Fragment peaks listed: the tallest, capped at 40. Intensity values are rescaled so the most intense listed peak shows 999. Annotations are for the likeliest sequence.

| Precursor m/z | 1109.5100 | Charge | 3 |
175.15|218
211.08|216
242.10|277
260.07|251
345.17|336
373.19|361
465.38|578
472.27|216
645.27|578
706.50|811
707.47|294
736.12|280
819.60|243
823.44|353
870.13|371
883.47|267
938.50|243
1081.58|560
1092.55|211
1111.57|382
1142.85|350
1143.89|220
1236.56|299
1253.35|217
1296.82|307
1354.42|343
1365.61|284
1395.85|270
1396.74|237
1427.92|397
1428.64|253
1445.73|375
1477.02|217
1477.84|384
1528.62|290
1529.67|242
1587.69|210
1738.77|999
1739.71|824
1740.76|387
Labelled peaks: nothing assigned
Sequence: unknown
Observed mass: 3325.508 Da

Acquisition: Digested with trypsin. Instrument and fragmentation method: Orbitrap Fusion Lumos, HCD. Fragment masses are of low resolution, good to about 0.5 m/z.